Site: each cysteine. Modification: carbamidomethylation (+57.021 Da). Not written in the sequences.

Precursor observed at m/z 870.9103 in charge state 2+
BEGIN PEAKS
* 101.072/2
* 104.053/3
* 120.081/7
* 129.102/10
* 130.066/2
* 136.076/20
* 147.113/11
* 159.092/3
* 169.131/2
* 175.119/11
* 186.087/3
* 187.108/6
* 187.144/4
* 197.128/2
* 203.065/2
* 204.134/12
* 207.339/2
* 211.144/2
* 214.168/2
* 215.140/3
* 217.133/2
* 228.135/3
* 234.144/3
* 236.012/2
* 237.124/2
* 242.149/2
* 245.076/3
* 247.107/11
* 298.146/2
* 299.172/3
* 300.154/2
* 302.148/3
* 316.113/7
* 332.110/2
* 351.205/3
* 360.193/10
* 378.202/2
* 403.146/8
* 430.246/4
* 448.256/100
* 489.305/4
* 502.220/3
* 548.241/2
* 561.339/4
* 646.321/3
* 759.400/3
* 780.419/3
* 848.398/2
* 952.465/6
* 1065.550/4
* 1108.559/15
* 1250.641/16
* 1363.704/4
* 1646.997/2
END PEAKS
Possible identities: {"VSDEAMGEDFVIPFGK": 0.99}
Mods: none
Elemental formula: C78H117N17O26S
Precursor mass error: -0.9 ppm
Intensity explained: 58%
Taxon: Trypanosoma brucei
Explained peaks:
- 104.053: imm(M)
- 120.081: imm(F)
- 129.102: y1-H2O+
- 147.113: y1+
- 187.108: b2+
- 203.065: int SD
- 204.134: y2+
- 211.144: int IP
- 245.076: int DE
- 302.148: int PFG
- 316.113: int DEA
- 332.110: int SDE
- 351.205: y3+
- 403.146: int SDEA
- 430.246: y4-H2O+
- 448.256: y4+
- 502.220: b5+
- 561.339: y5+
- 1108.559: y10+

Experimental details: Species: Trypanosoma brucei. The sample: material: cells; time: bloodstream form. Proteins were digested with trypsin. The instrument was Q Exactive. These are deconvoluted peaks, so an ion of higher charge, the precursor included, can appear at its 1+ m/z.